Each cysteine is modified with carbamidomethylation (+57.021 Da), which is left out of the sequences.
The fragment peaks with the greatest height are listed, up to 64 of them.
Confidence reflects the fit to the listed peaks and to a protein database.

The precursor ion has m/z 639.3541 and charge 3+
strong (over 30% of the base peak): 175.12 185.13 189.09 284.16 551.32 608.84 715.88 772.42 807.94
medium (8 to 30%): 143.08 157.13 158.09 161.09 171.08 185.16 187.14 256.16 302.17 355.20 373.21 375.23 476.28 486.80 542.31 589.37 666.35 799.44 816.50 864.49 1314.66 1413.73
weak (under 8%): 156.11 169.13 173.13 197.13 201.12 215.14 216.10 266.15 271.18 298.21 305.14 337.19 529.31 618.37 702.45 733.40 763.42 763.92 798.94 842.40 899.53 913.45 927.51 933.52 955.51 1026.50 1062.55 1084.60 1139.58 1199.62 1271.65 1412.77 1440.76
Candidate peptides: {"STIALVDDERNILTSLR": "99%"}
PTMs: none; Calculated mass: 1915.0375 Da; Backbone bonds with an ion: 14 of 16; Precursor neutral mass: 1915.040 Da
Matched peaks:
807.94,y14++
551.32,y9++
772.42,y13++
284.16,b3-H2O
608.84,y10++
715.88,y12++
175.12,y1
185.13,internal-IA
189.09,b2
864.49,y15++
157.13,internal-IA-CO
486.80,y8++
589.37,y5
161.09,a2
171.08,b2-H2O
816.50,y7
1314.66,y11-NH3
302.17,b3
476.28,y4
666.35,y11++
373.21,b4
187.14,internal-TI-CO
1413.73,y12-NH3
355.20,b4-H2O
542.31,y9-H2O++
158.09,y1-NH3
799.44,y14-H2O++ M+1
375.23,y3
702.45,y6
271.18,y2-NH3
1412.77,a13
197.13,internal-TI-H2O
173.13,internal-SL-CO
1084.60,y9-NH3
215.14,internal-TI
798.94,y14-H2O++
298.21,internal-IAL
763.92,y13-H2O++ M+1
201.12,internal-SL
1440.76,b13
763.42,y13-H2O++

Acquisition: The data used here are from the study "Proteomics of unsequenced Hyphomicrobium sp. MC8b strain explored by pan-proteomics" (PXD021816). The sample was taken from Hyphomicrobium sp. MC8b. Conditions of this sample: strain: MC8b; material: cells; medium: mineral minimal medium; time: exponential phase; genome: PRJEB40967. Digestion protease: trypsin. Analysis was carried out on Q Exactive HF.